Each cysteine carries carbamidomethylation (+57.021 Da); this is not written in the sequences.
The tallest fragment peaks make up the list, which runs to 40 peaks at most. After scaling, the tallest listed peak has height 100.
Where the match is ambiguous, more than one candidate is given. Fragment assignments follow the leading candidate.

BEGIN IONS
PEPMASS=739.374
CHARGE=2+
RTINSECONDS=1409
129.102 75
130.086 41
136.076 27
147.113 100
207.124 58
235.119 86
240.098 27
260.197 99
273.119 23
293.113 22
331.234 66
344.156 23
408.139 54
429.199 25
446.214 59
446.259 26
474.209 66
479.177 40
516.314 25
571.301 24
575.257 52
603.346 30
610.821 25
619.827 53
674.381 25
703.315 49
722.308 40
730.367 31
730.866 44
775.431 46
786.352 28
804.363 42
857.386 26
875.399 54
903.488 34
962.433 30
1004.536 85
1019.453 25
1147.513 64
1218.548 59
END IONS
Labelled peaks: y1 = 147.113; y2 = 260.197; y3 = 331.234; y5 = 516.314; y6 = 603.346; y7 = 674.381; y8 = 775.431; y9 = 903.488; y10 = 1004.536; y11^2+ = 571.301; y12^2+ = 619.827; b2 = 240.098; b4 = 474.209; b5 = 575.257; b6 = 703.315; b7 = 804.363; b8 = 875.399; b9 = 962.433; b10 = 1019.453; b11 = 1147.513; b12 = 1218.548; y1-18 = 129.102; y1-17 = 130.086; y12-18^2+ = 610.821; b7-18 = 786.352; b8-18 = 857.386; b8-18^2+ = 429.199; a4 = 446.214; precursor-18^2+ = 730.367; precursor-17^2+ = 730.866; PH-28 internal = 207.124; PH internal = 235.119; SGQ internal = 273.119; ASGQ internal = 344.156
ID: [-17.0265]-QQPHTQTASGQALK
Reliability: firm, 99%
Modified residues: cyclisation to pyroglutamate on the N-terminus
Explained intensity: 88%
Cleavages seen: 12 of 13
Protein match: Tumor necrosis factor receptor superfamily member 16 (NGFR, P08138)
Location: 317-330
Measured neutral mass: 1476.733 Da

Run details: Sample source (organism): Homo sapiens. Sample conditions: clinical group: histologically normal; time: adult; material: retina; extract: basic reversed-phase peptide fractionation; method: basic reversed-phase fractionation, LTQ Orbitrap Elite; fraction: 16. Which fragmentation method? HCD.